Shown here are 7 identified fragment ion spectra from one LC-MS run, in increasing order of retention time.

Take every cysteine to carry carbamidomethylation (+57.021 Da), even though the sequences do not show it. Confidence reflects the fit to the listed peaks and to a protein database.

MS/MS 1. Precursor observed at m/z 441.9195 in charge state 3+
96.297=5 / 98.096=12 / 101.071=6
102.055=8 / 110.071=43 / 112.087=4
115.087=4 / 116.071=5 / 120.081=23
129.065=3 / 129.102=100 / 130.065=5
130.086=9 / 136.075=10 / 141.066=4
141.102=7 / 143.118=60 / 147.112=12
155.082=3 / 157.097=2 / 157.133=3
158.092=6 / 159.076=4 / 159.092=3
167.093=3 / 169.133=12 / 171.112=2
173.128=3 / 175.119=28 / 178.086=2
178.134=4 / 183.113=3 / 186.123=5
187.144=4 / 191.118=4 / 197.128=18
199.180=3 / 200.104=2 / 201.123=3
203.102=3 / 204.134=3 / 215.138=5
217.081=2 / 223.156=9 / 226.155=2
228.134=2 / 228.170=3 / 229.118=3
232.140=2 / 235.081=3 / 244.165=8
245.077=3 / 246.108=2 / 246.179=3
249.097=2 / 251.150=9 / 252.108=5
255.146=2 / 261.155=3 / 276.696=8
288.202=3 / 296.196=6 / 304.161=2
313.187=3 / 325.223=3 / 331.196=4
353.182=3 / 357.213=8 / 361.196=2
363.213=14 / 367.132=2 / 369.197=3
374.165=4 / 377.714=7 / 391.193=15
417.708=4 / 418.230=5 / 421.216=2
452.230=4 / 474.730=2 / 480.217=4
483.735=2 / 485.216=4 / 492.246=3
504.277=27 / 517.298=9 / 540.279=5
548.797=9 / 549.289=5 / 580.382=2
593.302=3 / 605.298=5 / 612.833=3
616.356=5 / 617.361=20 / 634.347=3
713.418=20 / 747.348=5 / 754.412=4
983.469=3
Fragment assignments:
  175.119 y1 +R
  304.161 y2 +E
  391.193 y3 +S
  504.277 y4 +I
  617.361 y5 +L
  754.412 y6 +H
  377.714 y6^2
  492.246 y8^2 +DN
  612.833 y10^2 +KL
  228.170 b2 +VK
  158.092 y1-NH3
  374.165 y3-NH3
  369.197 y6-NH3^2
  483.735 y8-NH3^2
  540.279 y9-NH3^2
  357.213 internal KLD
  367.132 internal DNH
  480.217 internal LDNH
  102.055 immonium E
  110.071 immonium H
  112.087 immonium R-NH3
Call: VKLDNHLISER
Posterior probability: 0.99
Monoisotopic mass: 1322.7306 Da
From protein: L-Ala-D/L-Glu epimerase (ycjG, P51981)

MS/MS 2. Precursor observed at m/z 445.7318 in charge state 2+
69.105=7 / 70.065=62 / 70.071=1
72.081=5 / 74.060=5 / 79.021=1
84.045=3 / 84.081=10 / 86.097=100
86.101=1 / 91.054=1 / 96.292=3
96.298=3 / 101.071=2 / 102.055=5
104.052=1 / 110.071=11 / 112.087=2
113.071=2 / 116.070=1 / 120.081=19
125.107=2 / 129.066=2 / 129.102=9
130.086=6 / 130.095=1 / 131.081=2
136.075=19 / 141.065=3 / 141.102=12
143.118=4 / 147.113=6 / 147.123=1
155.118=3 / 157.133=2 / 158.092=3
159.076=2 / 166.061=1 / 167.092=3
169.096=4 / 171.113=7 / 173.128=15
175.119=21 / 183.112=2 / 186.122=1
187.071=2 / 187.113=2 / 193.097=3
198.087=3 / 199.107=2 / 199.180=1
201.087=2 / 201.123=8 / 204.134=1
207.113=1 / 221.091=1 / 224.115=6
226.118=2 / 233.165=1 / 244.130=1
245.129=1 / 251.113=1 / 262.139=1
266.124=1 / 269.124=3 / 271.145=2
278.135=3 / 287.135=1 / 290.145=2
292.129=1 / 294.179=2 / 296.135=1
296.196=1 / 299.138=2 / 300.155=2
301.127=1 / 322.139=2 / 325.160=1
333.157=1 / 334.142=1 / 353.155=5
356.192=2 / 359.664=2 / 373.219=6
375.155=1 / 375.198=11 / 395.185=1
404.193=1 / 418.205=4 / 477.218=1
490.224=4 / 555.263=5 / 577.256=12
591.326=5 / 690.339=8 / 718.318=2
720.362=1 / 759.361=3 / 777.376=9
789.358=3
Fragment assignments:
  175.119 y1 +R
  375.198 y3 +AE
  490.224 y4 +D
  577.256 y5 +S
  690.339 y6 +L
  777.376 y7 +S
  201.123 b2 +LS
  158.092 y1-NH3
  287.135 y2-NH3
  759.361 y7-H2O
  183.112 b2-H2O
  296.196 b3-H2O
  173.128 a2
  84.045 immonium E-H2O
  86.097 immonium L/I
  102.055 immonium E
  112.087 immonium R-NH3
Call: LSLSDAER
Posterior probability: 0.99
Monoisotopic mass: 889.4505 Da
From protein: Carbamate kinase-like protein YqeA (yqeA, Q46807)

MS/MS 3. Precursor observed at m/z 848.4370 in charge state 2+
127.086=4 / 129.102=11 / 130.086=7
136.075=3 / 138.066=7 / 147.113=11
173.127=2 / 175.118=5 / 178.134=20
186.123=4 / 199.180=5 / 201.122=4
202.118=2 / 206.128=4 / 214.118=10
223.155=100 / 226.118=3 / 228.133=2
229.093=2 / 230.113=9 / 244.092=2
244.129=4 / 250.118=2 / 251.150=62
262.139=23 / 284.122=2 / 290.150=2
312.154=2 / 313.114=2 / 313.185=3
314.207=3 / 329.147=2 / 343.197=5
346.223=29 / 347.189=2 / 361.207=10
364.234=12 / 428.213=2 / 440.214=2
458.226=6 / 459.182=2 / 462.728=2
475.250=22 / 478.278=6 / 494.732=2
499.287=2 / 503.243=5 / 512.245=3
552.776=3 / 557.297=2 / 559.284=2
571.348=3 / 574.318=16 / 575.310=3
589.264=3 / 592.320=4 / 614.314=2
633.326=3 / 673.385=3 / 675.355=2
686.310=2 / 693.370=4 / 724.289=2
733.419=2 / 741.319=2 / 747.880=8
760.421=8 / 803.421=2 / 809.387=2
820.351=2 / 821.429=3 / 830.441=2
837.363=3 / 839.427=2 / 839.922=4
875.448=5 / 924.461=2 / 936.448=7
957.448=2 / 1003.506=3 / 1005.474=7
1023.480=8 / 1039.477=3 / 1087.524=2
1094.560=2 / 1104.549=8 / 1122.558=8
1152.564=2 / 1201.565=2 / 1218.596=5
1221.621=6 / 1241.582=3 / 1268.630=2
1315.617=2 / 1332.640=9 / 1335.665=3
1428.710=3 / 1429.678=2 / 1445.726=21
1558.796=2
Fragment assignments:
  147.113 y1 +K
  262.139 y2 +D
  361.207 y3 +V
  475.250 y4 +N
  574.318 y5 +V
  673.385 y6 +V
  760.421 y7 +S
  875.448 y8 +D
  1003.506 y9 +Q
  1104.549 y10 +T
  552.776 y10^2
  1218.596 y11 +N
  1332.640 y12 +N
  1445.726 y13 +I
  1558.796 y14 +I
  251.150 b2 +HI
  364.234 b3 +I
  478.278 b4 +N
  592.320 b5 +N
  693.370 b6 +T
  821.429 b7 +Q
  936.448 b8 +D
  1023.480 b9 +S
  512.245 b9^2
  1122.558 b10 +V
  1221.621 b11 +V
  1335.665 b12 +N
  129.102 y1-H2O
  130.086 y1-NH3
  244.129 y2-H2O
  343.197 y3-H2O
  458.226 y4-NH3
  557.297 y5-NH3
  1087.524 y10-NH3
  1201.565 y11-NH3
  1315.617 y12-NH3
  1428.710 y13-NH3
  346.223 b3-H2O
  675.355 b6-H2O
  803.421 b7-H2O
  1005.474 b9-H2O
  503.243 b9-H2O^2
  223.155 a2
  1094.560 a10
  839.427 prec-H2O^2
  839.922 prec-NH3^2
  186.123 internal VN-CO
  202.118 internal TQ-CO
  214.118 internal VN
  228.133 internal IN
  229.093 internal NN
  230.113 internal TQ
  244.092 internal QD
  313.185 internal VVN
  329.147 internal NVD
  428.213 internal VNVD
  459.182 internal NTQD
Call: HIINNTQDSVVNVDK
Posterior probability: 0.99
Monoisotopic mass: 1694.8588 Da
From protein: dTDP-glucose 4,6-dehydratase 1 (rfbB, P37759)

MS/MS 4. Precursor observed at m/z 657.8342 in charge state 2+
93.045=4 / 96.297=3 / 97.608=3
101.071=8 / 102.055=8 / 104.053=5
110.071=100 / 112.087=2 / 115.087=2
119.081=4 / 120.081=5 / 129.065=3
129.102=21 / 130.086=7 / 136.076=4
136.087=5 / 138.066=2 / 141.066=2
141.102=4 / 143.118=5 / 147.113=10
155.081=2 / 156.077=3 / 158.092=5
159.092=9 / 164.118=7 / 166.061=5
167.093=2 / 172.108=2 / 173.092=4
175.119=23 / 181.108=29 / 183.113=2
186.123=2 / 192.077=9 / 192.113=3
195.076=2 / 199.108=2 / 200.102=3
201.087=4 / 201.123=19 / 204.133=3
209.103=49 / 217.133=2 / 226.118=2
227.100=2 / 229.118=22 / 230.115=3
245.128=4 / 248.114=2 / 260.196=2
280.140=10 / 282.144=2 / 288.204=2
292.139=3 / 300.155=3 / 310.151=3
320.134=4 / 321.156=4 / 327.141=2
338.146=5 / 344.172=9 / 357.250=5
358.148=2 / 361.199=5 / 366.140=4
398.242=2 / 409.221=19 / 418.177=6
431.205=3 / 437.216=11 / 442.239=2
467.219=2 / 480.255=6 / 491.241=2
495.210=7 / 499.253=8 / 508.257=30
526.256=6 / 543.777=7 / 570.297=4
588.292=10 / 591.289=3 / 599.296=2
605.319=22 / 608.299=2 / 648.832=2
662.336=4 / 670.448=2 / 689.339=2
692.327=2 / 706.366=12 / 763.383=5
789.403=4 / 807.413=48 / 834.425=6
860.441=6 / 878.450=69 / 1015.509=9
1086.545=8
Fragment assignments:
  175.119 y1 +R
  361.199 y2 +W
  605.319 y4 +PF
  706.366 y5 +T
  878.450 y7 +AT
  1015.509 y8 +H
  1086.545 y9 +A
  543.777 y9^2
  608.299 y10^2 +E
  229.118 b2 +VE
  300.155 b3 +A
  437.216 b4 +H
  158.092 y1-NH3
  344.172 y2-NH3
  491.241 y3-NH3
  588.292 y4-NH3
  689.339 y5-NH3
  860.441 y7-H2O
  499.253 y8-H2O^2
  599.296 y10-H2O^2
  282.144 b3-H2O
  591.289 b6-H2O
  201.123 a2
  409.221 a4
  648.832 prec-H2O^2
  155.081 internal AT-H2O
  173.092 internal AT
  181.108 internal AH-CO
  199.108 internal TP
  201.087 internal EA
  209.103 internal AH
  217.133 internal PF-CO
  245.128 internal PF
  280.140 internal AHA
  292.139 internal HAT-H2O
  310.151 internal HAT
  320.134 internal EAH-H2O
  338.146 internal EAH
  431.205 internal PFW
  102.055 immonium E
  110.071 immonium H
  112.087 immonium R-NH3
  120.081 immonium F
  159.092 immonium W
Call: VEAHATTPFWR
Posterior probability: 0.99
Monoisotopic mass: 1313.6517 Da
From protein: Chaperone protein YcdY (ycdY, P75915)

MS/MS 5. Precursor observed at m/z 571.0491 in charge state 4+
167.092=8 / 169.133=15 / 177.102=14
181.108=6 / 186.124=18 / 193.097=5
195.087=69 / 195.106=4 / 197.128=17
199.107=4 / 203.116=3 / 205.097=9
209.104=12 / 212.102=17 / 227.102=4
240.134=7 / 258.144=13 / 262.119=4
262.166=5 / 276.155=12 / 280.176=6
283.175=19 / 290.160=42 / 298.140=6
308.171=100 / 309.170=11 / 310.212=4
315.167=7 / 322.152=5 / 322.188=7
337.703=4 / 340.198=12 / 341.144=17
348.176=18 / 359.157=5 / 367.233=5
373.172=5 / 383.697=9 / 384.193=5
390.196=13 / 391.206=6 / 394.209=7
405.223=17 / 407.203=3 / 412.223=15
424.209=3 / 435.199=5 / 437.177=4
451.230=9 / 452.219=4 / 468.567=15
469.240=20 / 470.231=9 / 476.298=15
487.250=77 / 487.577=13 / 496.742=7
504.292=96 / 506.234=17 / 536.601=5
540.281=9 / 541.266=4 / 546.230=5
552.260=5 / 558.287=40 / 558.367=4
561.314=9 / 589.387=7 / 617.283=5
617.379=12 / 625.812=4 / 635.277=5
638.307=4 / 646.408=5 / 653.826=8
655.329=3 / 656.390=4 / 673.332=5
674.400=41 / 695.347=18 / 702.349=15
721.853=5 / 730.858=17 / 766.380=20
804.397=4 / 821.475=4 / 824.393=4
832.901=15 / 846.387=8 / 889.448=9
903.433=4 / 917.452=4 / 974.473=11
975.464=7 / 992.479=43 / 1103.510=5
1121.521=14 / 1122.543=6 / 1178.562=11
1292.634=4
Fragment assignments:
  276.155 y2 +EK
  390.196 y3 +N
  487.250 y4 +P
  558.287 y5 +A
  695.347 y6 +H
  348.176 y6^2
  766.380 y7 +A
  383.697 y7^2
  992.479 y9 +PE
  496.742 y9^2
  1121.521 y10 +E
  653.826 y12^2 +GK
  702.349 y13^2 +P
  468.567 y13^3
  730.858 y14^2 +G
  487.577 y14^3
  804.397 y15^2 +F
  536.601 y15^3
  832.901 y16^2 +G
  889.448 y17^2 +I
  195.087 b2 +HG
  308.171 b3 +I
  405.223 b4 +P
  203.116 b4^2
  504.292 b5 +V
  617.379 b6 +I
  674.400 b7 +G
  337.703 b7^2
  821.475 b8 +F
  258.144 y2-H2O
  373.172 y3-NH3
  469.240 y4-H2O
  470.231 y4-NH3
  540.281 y5-H2O
  541.266 y5-NH3
  974.473 y9-H2O
  975.464 y9-NH3
  1103.510 y10-H2O
  552.260 y10-H2O^2
  721.853 y14-H2O^2
  824.393 y16-NH3^2
  290.160 b3-H2O
  656.390 b7-H2O
  167.092 a2
  280.176 a3
  476.298 a5
  169.133 internal PV-CO
  177.102 internal GF-CO
  181.108 internal AH-CO
  186.124 internal GK
  197.128 internal PV
  199.107 internal EP-CO
  205.097 internal GF
  209.104 internal AH
  212.102 internal PN
  227.102 internal EP
  262.119 internal GFG
  283.175 internal PGK
  298.140 internal PEA
  310.212 internal IPV
  315.167 internal GKE
  340.198 internal GPGK
  341.144 internal PNE
  367.233 internal GIPV
  435.199 internal PEAH
  506.234 internal PEAHA
Call: HGIPVIGFGPGKEPEAHAPNEK
Posterior probability: 0.99
Monoisotopic mass: 2280.1651 Da
From protein: Uncharacterized protein YgeY (ygeY, P65809)

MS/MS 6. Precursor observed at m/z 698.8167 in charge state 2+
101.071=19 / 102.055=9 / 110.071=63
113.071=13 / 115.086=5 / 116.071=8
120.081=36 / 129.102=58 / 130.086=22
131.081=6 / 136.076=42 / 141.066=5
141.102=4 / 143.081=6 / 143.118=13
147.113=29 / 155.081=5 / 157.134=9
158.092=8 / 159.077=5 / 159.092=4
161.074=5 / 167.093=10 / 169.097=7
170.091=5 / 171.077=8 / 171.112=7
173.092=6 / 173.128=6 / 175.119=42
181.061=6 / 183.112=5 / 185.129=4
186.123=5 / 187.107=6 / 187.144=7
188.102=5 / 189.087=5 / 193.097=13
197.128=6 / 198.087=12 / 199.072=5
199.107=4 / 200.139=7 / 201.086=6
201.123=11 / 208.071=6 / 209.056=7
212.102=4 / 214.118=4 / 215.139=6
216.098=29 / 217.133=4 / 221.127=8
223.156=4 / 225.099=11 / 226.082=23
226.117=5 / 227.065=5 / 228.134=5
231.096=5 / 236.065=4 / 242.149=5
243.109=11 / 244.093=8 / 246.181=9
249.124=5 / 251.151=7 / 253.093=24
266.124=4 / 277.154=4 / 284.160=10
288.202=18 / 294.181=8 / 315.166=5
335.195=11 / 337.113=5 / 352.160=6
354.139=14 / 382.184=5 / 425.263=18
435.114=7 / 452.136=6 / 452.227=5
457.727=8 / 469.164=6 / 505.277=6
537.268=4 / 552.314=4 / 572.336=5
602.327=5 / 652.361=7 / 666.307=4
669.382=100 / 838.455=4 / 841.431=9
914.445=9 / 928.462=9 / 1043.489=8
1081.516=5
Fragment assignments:
  175.119 y1 +R
  288.202 y2 +I
  425.263 y3 +H
  669.382 y5 +PF
  841.431 y7 +GD
  928.462 y8 +S
  1043.489 y9 +D
  226.082 b2 +[-17.0265]-QN
  354.139 b3 +Q
  469.164 b4 +D
  158.092 y1-NH3
  652.361 y5-NH3
  208.071 b2-H2O
  209.056 b2-NH3
  337.113 b3-NH3
  452.136 b4-NH3
  198.087 a2
  101.071 immonium Q
  110.071 immonium H
  120.081 immonium F
Call: [-17.0265]-QNQDSGDPFHIR
Posterior probability: 0.99
Monoisotopic mass: 1395.6167 Da
From protein: L-fucose operon activator (fucR, P0ACK8)

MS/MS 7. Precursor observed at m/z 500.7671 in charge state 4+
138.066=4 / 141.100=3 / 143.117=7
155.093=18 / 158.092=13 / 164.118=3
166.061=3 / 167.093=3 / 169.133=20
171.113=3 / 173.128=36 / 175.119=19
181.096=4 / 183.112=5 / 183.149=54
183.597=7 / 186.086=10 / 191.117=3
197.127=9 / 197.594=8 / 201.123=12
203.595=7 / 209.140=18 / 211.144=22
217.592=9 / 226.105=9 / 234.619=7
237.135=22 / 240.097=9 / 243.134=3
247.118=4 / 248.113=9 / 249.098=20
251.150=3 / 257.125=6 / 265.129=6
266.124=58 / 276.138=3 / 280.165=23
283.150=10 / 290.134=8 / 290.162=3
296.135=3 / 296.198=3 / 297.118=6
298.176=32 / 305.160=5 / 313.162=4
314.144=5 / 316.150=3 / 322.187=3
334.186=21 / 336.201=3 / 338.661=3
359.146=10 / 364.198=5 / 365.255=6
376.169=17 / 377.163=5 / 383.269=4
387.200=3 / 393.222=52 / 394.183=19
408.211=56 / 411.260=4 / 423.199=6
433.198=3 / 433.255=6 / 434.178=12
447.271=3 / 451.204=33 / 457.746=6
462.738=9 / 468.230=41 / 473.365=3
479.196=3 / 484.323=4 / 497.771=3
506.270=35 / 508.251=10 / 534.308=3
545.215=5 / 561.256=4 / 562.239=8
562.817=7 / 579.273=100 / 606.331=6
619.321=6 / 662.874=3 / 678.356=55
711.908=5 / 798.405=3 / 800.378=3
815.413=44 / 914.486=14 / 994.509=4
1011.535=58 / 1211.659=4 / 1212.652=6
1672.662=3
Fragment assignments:
  175.119 y1 +R
  322.187 y2 +F
  393.222 y3 +A
  508.251 y4 +D
  678.356 y6 +VA
  815.413 y7 +H
  408.211 y7^2
  914.486 y8 +V
  457.746 y8^2
  1011.535 y9 +P
  506.270 y9^2
  562.817 y10^2 +L
  1211.659 y11 +S
  606.331 y11^2
  662.874 y12^2 +L
  266.124 b2 +HQ
  394.183 b3 +Q
  197.594 b3^2
  451.204 b4 +G
  226.105 b4^2
  290.134 b5^2 +Q
  338.661 b6^2 +P
  158.092 y1-NH3
  305.160 y2-NH3
  994.509 y9-NH3
  248.113 b2-H2O
  249.098 b2-NH3
  376.169 b3-H2O
  433.198 b4-H2O
  434.178 b4-NH3
  217.592 b4-NH3^2
  561.256 b5-H2O
  562.239 b5-NH3
  143.117 internal VA-CO
  169.133 internal PV-CO
  171.113 internal VA
  173.128 internal LS-CO
  183.112 internal LS-H2O
  183.149 internal PL-CO
  186.086 internal QG
  197.127 internal PV
  201.123 internal LS
  209.140 internal VH-CO
  211.144 internal PL
  237.135 internal VH
  257.125 internal QQ
  280.165 internal PLS-H2O
  298.176 internal PLS
  314.144 internal QQG
  334.186 internal PVH
  336.201 internal VHV
  411.260 internal PLSL
  423.199 internal HVAD
  433.255 internal PVHV
  447.271 internal LPVH
  619.321 internal PVHVAD
  1212.652 y11 M+1
Call: HQQGQPLSLPVHVADAFR
Posterior probability: 0.99
Monoisotopic mass: 1999.0388 Da
From protein: Aminopeptidase N (pepN, P04825)

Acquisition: Material from Escherichia coli was analysed. Proteins were subjected to digestion with trypsin. Peptides were fragmented with HCD and the spectra were recorded on Q Exactive.